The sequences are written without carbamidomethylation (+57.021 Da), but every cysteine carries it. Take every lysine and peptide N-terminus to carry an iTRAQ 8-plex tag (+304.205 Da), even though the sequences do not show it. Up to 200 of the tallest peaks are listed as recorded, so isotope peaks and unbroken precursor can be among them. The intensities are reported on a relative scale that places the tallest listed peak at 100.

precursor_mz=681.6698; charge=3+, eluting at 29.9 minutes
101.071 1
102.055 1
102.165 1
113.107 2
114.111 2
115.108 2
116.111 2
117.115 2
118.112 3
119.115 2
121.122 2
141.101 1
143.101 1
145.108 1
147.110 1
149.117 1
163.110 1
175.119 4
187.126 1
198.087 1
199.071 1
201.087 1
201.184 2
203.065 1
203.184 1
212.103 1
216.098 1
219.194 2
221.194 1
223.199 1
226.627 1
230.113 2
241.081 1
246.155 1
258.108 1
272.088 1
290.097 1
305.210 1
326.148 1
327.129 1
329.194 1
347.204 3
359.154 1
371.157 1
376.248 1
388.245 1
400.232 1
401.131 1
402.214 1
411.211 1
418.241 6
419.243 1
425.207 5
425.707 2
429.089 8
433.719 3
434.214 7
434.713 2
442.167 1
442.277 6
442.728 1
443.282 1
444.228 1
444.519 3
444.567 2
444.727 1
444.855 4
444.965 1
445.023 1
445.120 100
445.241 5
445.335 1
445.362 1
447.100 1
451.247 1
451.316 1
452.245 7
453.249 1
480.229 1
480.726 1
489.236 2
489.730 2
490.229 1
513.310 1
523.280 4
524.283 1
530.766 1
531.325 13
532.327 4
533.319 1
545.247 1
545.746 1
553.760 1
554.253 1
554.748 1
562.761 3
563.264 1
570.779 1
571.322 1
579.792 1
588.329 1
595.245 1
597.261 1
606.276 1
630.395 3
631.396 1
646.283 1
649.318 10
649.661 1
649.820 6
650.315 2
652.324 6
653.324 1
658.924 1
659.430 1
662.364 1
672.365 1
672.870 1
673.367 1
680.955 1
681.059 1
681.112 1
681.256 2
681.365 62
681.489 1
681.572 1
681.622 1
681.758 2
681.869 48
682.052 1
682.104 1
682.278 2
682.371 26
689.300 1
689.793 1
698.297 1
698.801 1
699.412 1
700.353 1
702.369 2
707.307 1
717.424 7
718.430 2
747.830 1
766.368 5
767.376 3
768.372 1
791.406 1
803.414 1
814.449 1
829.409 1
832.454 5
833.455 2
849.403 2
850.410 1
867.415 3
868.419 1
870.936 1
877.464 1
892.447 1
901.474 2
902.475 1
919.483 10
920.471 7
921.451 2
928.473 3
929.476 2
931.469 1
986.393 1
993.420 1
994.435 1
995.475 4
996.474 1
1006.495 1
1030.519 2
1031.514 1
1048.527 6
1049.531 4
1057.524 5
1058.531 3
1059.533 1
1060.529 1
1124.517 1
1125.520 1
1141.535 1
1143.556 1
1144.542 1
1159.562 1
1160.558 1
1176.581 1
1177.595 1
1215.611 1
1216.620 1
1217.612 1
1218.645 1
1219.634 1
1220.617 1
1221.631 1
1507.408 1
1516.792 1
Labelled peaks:
175.119  y1 +R
246.155  y2 +A
347.204  y3 +T
418.241  y4 +A
531.325  y5 +I
630.395  y6 +V
717.424  y7 +S
832.454  y8 +D
919.483  y9 +S
1048.527  y10 +E
1176.581  y11 +Q
452.245  b1 +M(+15.99)
523.280  b2 +A
652.324  b3 +E
766.368  b4 +N
867.415  b5 +T
995.475  b6 +Q
1124.517  b7 +E
329.194  y3-H2O
400.232  y4-H2O
513.310  y5-H2O
699.412  y7-H2O
814.449  y8-H2O
901.474  y9-H2O
1030.519  y10-H2O
1159.562  y11-NH3
579.792  y11-H2O²⁺
588.329  b3-CH4SO
702.369  b4-CH4SO
803.414  b5-CH4SO
849.403  b5-H2O
931.469  b6-CH4SO
1060.529  b7-CH4SO
272.088  internal-SDS-H2O
290.097  internal-SDS
359.154  internal-TQE
101.071  Q immonium
102.055  E immonium
305.210  whole tag
113.107  reporter ion
114.111  reporter ion
115.108  reporter ion
116.111  reporter ion
117.115  reporter ion
118.112  reporter ion
119.115  reporter ion
121.122  reporter ion
419.243  y4 13C
453.249  b1 13C
524.283  b2 13C
532.327  y5 13C
631.396  y6 13C
653.324  b3 13C
718.430  y7 13C
767.376  b4 13C
768.372  b4 13C2
833.455  y8 13C
850.410  b5-H2O 13C
868.419  b5 13C
902.475  y9-H2O 13C
996.474  b6 13C
1031.514  y10-H2O 13C
1049.531  y10 13C
1125.520  b7 13C
1160.558  y11-NH3 13C
1177.595  y11 13C
Rank 1: M(+15.99)AENTQESDSVIATAR
Match confidence: secure, 99%
Molecular formula: C75[13C]7H139N24[15N]O33S; Monoisotopic mass: 2041.9893 Da; Mass error: -0.8 ppm; Share of listed intensity explained: 27%; Bond coverage: 15 of 15; Stretches of unproven order: none

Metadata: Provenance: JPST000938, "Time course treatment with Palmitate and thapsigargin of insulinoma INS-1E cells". Sample: Rattus rattus. Cleavage enzyme: trypsin. Setup: LTQ Orbitrap Velos, HCD.